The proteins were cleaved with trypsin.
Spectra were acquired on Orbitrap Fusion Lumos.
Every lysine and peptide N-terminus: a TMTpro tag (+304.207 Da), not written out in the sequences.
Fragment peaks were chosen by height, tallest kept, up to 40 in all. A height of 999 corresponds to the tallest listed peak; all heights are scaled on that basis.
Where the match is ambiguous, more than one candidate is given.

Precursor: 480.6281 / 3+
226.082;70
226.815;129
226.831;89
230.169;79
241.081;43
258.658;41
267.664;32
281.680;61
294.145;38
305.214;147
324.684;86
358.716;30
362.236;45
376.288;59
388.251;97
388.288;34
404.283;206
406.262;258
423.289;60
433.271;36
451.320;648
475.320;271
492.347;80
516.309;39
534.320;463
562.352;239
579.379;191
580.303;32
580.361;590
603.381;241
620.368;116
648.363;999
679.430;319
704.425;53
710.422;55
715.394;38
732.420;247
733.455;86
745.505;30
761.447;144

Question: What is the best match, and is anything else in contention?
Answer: TQNIVEK 99%

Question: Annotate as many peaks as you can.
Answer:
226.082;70 [unknown]
226.815;129 [unknown]
226.831;89 [unknown]
230.169;79 [unknown]
241.081;43 [unknown]
258.658;41 [unknown]
267.664;32 [unknown]
281.680;61 [y2-18^2]
294.145;38 [unknown]
305.214;147 [tag ion]
324.684;86 [unknown]
358.716;30 [unknown]
362.236;45 [unknown]
376.288;59 [unknown]
388.251;97 [y4-17^2]
388.288;34 [unknown]
404.283;206 [unknown]
406.262;258 [b1]
423.289;60 [unknown]
433.271;36 [unknown]
451.320;648 [y1]
475.320;271 [unknown]
492.347;80 [unknown]
516.309;39 [b2-18]
534.320;463 [b2]
562.352;239 [y2-18]
579.379;191 [unknown]
580.303;32 [unknown]
580.361;590 [y2]
603.381;241 [unknown]
620.368;116 [a3]
648.363;999 [b3]
679.430;319 [y3]
704.425;53 [unknown]
710.422;55 [unknown]
715.394;38 [unknown]
732.420;247 [unknown]
733.455;86 [a4]
745.505;30 [unknown]
761.447;144 [b4]